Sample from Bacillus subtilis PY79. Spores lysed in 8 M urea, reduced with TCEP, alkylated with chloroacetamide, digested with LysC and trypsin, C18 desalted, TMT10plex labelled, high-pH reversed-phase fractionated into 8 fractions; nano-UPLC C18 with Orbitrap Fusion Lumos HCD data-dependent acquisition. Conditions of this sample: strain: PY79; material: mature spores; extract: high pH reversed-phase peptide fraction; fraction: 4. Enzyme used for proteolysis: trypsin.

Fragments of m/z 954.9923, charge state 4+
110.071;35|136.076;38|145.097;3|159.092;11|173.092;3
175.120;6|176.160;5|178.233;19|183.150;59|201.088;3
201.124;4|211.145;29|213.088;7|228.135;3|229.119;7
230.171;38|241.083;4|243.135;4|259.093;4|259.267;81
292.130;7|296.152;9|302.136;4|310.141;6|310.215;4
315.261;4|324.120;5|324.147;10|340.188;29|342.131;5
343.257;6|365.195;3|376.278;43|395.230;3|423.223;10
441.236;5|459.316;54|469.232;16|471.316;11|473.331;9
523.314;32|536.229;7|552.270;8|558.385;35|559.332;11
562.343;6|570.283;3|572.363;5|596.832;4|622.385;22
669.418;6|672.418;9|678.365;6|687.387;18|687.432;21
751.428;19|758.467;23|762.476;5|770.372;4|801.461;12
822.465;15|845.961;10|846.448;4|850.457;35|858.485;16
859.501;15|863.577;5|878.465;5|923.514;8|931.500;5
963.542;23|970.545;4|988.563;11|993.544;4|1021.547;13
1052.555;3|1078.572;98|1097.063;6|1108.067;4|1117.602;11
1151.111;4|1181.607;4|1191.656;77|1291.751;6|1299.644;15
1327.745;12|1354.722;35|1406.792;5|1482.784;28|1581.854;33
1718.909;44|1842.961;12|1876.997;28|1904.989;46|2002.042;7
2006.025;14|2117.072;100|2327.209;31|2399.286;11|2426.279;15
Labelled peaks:
- y1, 376.278
- y2, 523.314
- y3, 622.385
- y4, 751.428
- y5, 822.465
- y6, 923.514
- y7, 1052.555
- y8, 1181.607
- b1, 343.257
- b2, 471.316
- b3, 572.363
- b4, 687.387
- b5, 850.457
- b6, 963.542
- b7, 1078.572
- b8, 1191.656
- b9, 1354.722
- b10, 1482.784
- b11, 1581.854
- b12, 1718.909
- b13, 1904.989
- b14, 2002.042
- b15, 2117.072
- b17, 2327.209
- b18, 2426.279
- y2-CH4SO, 459.316
- y3-CH4SO, 558.385
- y4-CH4SO, 687.432
- y5-CH4SO, 758.467
- y7-CH4SO, 988.563
- y8-CH4SO, 1117.602
- y10-CH4SO, 1327.745
- y19-CH4SO, 2399.286
- a1, 315.261
- a13, 1876.997
- int. TA-CO, 145.097
- int. TA, 173.092
- int. PL-CO, 183.150
- int. AE, 201.088
- int. ID-CO, 201.124
- int. PL, 211.145
- int. PD, 213.088
- int. QV, 228.135
- int. ID, 229.119
- int. EE-H2O, 241.083
- int. IE, 243.135
- int. EE, 259.093
- int. YQ, 292.130
- int. HW-CO, 296.152
- int. ETA, 302.136
- int. PDP, 310.141
- int. PLV, 310.215
- int. HW, 324.147
- int. PIE, 340.188
- int. QVH, 365.195
- int. PIEE, 469.232
- int. HWPD, 536.229
- int. PIEET, 570.283
- imm(H), 110.071
- imm(Y), 136.076
- imm(W), 159.092
- tag ion, 230.171
First choice: [TMT6plex]-LQTDYIDLYQVHWPDPLVPIEETAEVM[Oxidation]K[TMT6plex]
Assignment confidence: 90%
Modifications: a TMT 6/10/11-plex tag on the N-terminus, oxidation on M27 and a TMT 6/10/11-plex tag on K28; Elemental formula: C170[13C]8H272N36[15N]2O52S; Theoretical neutral mass: 3815.9738 Da; Precursor mass error: -8.8 ppm; Intensity explained: 78%; Bond coverage: 25 of 27; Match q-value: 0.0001; Organism: Bacillus subtilis